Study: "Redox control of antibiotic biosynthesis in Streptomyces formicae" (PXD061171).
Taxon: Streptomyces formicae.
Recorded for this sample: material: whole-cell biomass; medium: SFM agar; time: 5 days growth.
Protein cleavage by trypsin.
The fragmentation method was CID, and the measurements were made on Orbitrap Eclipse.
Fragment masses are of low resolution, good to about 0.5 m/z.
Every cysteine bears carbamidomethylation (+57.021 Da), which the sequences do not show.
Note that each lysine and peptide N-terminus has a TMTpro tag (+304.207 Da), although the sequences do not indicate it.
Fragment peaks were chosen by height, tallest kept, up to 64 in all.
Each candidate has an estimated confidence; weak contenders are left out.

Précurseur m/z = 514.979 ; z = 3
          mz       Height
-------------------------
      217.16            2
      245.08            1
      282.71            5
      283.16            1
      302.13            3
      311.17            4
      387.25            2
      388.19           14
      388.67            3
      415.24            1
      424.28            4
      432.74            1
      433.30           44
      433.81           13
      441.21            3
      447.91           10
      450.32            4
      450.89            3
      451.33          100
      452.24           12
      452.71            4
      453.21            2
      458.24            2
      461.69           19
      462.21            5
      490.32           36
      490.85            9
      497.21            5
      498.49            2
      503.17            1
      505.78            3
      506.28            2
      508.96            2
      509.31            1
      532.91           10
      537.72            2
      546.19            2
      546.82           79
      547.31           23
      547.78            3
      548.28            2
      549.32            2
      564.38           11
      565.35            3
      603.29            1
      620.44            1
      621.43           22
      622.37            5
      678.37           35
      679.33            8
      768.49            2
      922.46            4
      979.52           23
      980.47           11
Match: MLEPFGIK
ID confidence: confident
Next best: none close
Modifications: only the fixed ones
Molecular formula: C60[13C]14H121N11[15N]4O17S
Cleavages seen: 6 of 7
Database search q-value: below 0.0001
From protein: Acetolactate synthase small subunit (KY5_5672, A0A291QFX6)
Location: 139-146
Species: Streptomyces formicae
Neutral mass: 1541.915 Da
What each peak is: 451.33: y1, 546.82: b7^2, 433.30: y5^2 or y1-18, 490.32: b6^2, 678.37: b3, 979.52: b6, 621.43: y3, 461.69: b5^2, 388.19: b4^2, 452.24: y1 iso1, 564.38: y2, 980.47: b6 iso1, 679.33: b3 iso1, 282.71: y2^2, 622.37: y3 iso1, 311.17: y3^2, 452.71: b5-18^2, 922.46: b5, 565.35: y2 iso1, 549.32: b2, 768.49: y4